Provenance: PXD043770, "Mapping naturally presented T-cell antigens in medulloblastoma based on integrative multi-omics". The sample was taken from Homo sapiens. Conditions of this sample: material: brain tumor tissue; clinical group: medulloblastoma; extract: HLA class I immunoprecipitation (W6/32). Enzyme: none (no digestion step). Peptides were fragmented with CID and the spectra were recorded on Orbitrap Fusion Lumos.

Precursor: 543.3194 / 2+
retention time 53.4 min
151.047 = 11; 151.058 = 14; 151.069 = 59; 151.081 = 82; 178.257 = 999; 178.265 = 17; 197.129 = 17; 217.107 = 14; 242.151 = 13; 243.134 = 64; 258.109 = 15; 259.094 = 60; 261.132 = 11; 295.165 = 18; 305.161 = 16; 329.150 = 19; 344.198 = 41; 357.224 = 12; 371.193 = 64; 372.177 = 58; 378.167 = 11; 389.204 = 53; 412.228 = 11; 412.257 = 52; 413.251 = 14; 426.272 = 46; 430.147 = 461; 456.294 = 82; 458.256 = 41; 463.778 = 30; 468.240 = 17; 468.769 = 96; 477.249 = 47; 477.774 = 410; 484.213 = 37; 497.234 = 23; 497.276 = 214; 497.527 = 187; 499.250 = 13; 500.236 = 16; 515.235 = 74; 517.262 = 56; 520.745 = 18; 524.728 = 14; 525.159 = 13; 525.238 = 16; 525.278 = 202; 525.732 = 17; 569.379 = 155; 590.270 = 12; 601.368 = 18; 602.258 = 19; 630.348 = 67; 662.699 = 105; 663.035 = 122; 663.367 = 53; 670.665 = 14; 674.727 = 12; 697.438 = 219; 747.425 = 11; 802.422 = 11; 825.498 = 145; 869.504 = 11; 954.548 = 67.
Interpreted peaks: 389.204 is y3+ +QEL, 517.262 is y4+ +Q, 630.348 is y5+ +L, 357.224 is b3+ +RLS, 456.294 is b4+ +V, 569.379 is b5+ +L, 697.438 is b6+ +Q, 825.498 is b7+ +Q, 413.251 is b7++, 954.548 is b8+ +E, 477.774 is b8++, 243.134 is y2-H2O+, 371.193 is y3-H2O+, 372.177 is y3-NH3+, 499.250 is y4-H2O+, 500.236 is y4-NH3+, 468.769 is b8-H2O++
Best candidate: RLSVLQQEL
Estimated probability: 0.99
Molecular formula: C47H84N14O15 | Mass error: +0.2 ppm | Intensity explained: 32% | Source protein: Microtubule cross-linking factor 2 (MTCL2, O94964) | Residues: 716-724 | Taxon: Homo sapiens